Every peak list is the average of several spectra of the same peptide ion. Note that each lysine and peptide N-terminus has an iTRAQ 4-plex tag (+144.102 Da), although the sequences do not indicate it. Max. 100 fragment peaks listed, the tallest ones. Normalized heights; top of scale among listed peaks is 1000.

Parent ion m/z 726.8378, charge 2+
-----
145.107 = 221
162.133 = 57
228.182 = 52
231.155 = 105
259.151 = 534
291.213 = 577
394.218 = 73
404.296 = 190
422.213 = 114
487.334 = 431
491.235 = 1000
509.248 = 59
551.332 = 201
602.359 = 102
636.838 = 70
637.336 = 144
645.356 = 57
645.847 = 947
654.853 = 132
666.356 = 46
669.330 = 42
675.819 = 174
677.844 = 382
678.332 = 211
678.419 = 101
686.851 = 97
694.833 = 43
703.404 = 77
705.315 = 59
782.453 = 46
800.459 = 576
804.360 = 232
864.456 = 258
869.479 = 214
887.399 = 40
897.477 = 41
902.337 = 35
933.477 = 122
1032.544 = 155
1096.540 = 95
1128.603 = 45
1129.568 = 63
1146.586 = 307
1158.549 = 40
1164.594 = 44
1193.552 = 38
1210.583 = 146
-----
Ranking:
1) NYS(ph)PTDM(ox)IK - high, 98%
Elemental formula: C54[13C]6H98N13[15N]2O22PS | Calculated mass: 1451.6611 Da
Explained peaks:
- y1, 291.213
- y2, 404.296
- y3, 551.332
- y4, 666.356
- y6, 864.456
- b1, 259.151
- b2, 422.213
- b6, 902.337
- y3-CH4SO, 487.334
- y4-CH4SO, 602.359
- y5-CH4SO, 703.404
- y6-CH4SO, 800.459
- y7-H3PO4, 933.477
- y8-H3PO4, 1096.540
- b3-H3PO4, 491.235
- b6-H3PO4, 804.360
- a1, 231.155
- a2, 394.218
- precursor-H3PO4^2+, 677.844
- precursor-CH4SO^2+, 694.833
- whole tag, 145.107

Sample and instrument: Organism: Plasmodium falciparum. Fragmented by HCD.